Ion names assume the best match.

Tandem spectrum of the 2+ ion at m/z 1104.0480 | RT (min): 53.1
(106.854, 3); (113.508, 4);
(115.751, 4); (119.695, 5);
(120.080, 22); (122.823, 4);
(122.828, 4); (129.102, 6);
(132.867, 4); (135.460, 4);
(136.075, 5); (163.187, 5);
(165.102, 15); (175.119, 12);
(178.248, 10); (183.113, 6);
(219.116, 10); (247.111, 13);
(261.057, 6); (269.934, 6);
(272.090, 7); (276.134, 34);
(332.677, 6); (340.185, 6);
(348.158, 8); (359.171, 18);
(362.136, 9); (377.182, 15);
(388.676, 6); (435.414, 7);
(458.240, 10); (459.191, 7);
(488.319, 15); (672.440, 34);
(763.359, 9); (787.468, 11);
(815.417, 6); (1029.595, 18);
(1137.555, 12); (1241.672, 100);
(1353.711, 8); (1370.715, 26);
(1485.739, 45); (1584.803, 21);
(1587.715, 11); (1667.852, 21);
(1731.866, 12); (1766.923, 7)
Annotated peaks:
  120.080 F immonium
  175.119 y1
  219.116 internal VM(+15.99)-CO
  247.111 internal VM(+15.99)
  276.134 b2
  348.158 internal TVM(+15.99)
  359.171 b3-H2O
  362.136 internal M(+15.99)VD
  377.182 b3
  458.240 b4-H2O
  488.319 y4
  672.440 y6
  787.468 y7
  1029.595 y9
  1241.672 y11
  1370.715 y12
  1485.739 y13
  1584.803 y14
  1667.852 y15-CH4SO
  1766.923 y16-CH4SO
Best hit: FQTVM(+15.99)VDEPDEIDAISILR 50%; FQTVM(+15.99)VDEPDELDAISILR 50%
Observed mass: 2206.081 Da

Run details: Sample species: Prevotella intermedia ATCC 25611 = DSM 20706. Experimental condition: strain: ATCC 25611. Protein cleavage by trypsin. What were the spectra measured on? Orbitrap Fusion Lumos.